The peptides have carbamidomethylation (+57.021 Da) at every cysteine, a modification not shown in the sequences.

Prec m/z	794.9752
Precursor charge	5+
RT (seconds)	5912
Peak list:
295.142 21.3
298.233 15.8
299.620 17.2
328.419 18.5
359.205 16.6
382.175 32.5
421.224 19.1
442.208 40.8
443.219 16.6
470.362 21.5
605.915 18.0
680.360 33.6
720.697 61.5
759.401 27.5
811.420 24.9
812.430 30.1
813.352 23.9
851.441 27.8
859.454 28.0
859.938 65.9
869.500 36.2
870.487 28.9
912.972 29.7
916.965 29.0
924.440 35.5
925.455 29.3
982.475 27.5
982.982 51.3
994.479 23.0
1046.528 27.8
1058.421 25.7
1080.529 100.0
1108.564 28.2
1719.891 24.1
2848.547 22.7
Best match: LQCDQHEFMQSFFLPVMNPHYAVVKEDGSFEIK (highly likely, 90%)
Mods: only the fixed ones | Formula: C180H264N44O52S3 | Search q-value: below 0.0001 | From protein: Rhamnogalacturonan lyase domain-containing protein (NITMOv2_3655, A0A0K2GHF5) | Residues: 192-224 | Neutral mass: 3969.840 Da | Order not shown by the fragments: L1-F8, M9-L14, P15-V16, H20-K25, E26-D27, G28-K33
Peaks accounted for: 680.360 [y(6)], 924.440 [y(8)], 811.420 [y(14)^2+], 859.938 [y(15)^2+], 916.965 [y(16)^2+], 982.475 [y(17)^2+], 1080.529 [y(19)^2+], 720.697 [y(19)^3+], 1058.421 [b(8)], 851.441 [y(15)-NH3^2+], 382.175 [internal SFF], 442.208 [internal PVMN], 982.982 [y(17)^2+ isotope]

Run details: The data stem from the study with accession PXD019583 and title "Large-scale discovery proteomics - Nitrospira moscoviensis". Derived from Nitrospira moscoviensis. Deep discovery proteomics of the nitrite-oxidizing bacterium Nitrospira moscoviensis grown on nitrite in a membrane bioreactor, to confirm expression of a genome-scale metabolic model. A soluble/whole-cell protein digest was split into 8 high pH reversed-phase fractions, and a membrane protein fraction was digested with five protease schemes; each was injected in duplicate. Conditions of this sample: run type: fraction series; strain: M-1; genome: NZ_CP011801.1; material: cells; medium: NOB mineral salts medium with nitrite; setting: membrane bioreactor, steady state; extract: soluble protein fraction, high pH reversed-phase fractionated; fraction: high pH fraction 8. The proteins underwent trypsin digestion. Source instrument: Q Exactive.